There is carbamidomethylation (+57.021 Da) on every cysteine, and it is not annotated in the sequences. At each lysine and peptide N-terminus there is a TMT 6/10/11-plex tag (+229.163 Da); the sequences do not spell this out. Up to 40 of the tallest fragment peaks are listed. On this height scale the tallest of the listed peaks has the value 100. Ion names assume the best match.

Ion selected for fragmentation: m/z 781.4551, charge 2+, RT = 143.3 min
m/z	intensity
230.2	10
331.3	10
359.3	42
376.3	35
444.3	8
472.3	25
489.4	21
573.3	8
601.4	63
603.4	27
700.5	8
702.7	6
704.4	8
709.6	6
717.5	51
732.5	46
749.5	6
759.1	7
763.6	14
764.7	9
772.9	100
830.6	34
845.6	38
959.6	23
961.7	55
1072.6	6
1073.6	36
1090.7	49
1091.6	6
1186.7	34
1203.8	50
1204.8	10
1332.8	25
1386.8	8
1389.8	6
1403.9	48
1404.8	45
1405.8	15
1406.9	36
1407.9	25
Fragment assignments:
m/z 376.3: y1+ +K
m/z 489.4: y2+ +L
m/z 603.4: y3+ +N
m/z 717.5: y4+ +N
m/z 830.6: y5+ +L
m/z 961.7: y6+ +M
m/z 1090.7: y7+ +E
m/z 1203.8: y8+ +I
m/z 359.3: b1+ +E
m/z 472.3: b2+ +I
m/z 601.4: b3+ +E
m/z 732.5: b4+ +M
m/z 845.6: b5+ +L
m/z 959.6: b6+ +N
m/z 1073.6: b7+ +N
m/z 1186.7: b8+ +L
m/z 700.5: y4-NH3+
m/z 1072.6: y7-H2O+
m/z 331.3: a1+
m/z 444.3: a2+
m/z 573.3: a3+
m/z 704.4: a4+
m/z 772.9: parent-H2O++
m/z 1091.6: y7+ isotope
m/z 1204.8: y8+ isotope
Rank 1: EIEMLNNLK (firm, 99%)
Calculated mass: 1560.8951 Da
Explained intensity: 75%
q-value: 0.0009
Source protein: Dedicator of cytokinesis protein 2 (DOCK2, Q92608)
Taxon: Homo sapiens
Stretches of unproven order: none

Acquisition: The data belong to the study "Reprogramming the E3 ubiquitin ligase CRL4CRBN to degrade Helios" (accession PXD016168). In terms of species, the sample is from Homo sapiens. The sample: run type: fraction series; strain: Jurkat; material: cells; health: T-cell acute lymphoblastic leukemia cell line; time: 4 hours; tmt channels: vehicle (DMSO) x3, ALV1 1 µM, ALV2 1 µM; fraction: 13. Digest: trypsin. Instrument: Orbitrap Fusion Lumos, CID. The fragment scans are low resolution (about ±0.5 m/z).